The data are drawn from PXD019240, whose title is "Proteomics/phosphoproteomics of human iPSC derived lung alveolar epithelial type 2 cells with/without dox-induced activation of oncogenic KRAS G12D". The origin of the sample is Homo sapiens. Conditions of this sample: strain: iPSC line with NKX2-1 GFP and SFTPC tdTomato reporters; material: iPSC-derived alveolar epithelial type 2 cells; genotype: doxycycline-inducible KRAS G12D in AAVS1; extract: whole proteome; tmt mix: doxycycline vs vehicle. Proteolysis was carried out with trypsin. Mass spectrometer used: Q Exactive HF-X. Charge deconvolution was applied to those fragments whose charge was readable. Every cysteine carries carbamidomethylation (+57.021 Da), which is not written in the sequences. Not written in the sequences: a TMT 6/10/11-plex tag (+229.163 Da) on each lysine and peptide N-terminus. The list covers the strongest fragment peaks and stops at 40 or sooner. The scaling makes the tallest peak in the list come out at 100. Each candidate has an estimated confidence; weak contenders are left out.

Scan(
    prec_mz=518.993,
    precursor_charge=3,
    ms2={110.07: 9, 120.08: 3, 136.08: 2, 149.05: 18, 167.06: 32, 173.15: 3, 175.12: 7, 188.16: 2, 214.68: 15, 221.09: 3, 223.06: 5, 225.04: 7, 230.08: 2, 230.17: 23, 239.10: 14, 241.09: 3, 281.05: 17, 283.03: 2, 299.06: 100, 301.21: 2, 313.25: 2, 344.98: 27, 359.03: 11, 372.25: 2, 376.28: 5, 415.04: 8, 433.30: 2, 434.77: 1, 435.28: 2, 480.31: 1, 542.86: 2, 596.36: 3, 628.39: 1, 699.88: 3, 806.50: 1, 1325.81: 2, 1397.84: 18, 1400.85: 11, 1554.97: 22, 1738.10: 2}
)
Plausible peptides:
* AAVMKYGK, good, 90%
Modifications: only the fixed ones
Molecular formula: C63[13C]12H126N13[15N]3O16S
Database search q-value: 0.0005
Observed mass: 1553.957 Da
Order not shown by the fragments: V3-K5
Labelled peaks: imm. Y at 136.08, whole tag at 230.17, b1 at 301.21, b2 at 372.25, y1 at 376.28, y2 at 433.30, b5(2+) at 480.31, y3 at 596.36, p at 1554.97